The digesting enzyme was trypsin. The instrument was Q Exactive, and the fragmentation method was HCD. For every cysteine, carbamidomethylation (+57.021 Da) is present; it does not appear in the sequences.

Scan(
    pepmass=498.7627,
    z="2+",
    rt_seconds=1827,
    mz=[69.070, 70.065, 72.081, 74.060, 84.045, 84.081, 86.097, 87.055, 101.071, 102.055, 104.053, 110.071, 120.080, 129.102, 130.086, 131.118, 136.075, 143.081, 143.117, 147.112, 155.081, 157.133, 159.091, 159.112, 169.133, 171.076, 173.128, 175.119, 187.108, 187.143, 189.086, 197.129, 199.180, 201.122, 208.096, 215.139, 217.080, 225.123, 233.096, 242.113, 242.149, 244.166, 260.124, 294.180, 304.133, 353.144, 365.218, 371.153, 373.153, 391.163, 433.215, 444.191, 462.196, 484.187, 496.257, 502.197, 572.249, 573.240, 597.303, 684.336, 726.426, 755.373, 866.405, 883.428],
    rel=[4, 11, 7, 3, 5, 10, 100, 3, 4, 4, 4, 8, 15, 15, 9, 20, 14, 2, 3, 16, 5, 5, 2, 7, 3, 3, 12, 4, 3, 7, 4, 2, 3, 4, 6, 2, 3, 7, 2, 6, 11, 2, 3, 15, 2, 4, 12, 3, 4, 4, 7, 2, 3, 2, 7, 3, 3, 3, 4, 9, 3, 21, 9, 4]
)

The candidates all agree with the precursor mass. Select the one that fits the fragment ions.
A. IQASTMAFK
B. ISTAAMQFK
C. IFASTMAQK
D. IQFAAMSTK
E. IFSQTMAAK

Best fit: A
Totals of matched b and y ions: 9 for A, 4 for B, 2 for C, 4 for D and 2 for E.

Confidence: 0.99
Annotated peaks: 86.097 (imm L/I), 755.373 (y7), 147.112 (y1), 129.102 (y1-H2O), 294.180 (y2), 120.080 (imm F), 365.218 (y3), 242.149 (b2), 84.081 (imm K-NH3), 866.405 (y8-NH3), 684.336 (y6), 130.086 (y1-NH3), 225.123 (b2-NH3), 433.215 (y8-H2O^2), 496.257 (y4), 242.113 (AST-H2O internal), 84.045 (imm Q-NH3), 101.071 (imm Q), 104.053 (imm M), 189.086 (ST internal), 883.428 (y8), 597.303 (y5), 391.163 (ASTM internal), 260.124 (AST internal), 171.076 (ST-H2O internal), 74.060 (imm T), 304.133 (TMA internal), 233.096 (TM internal)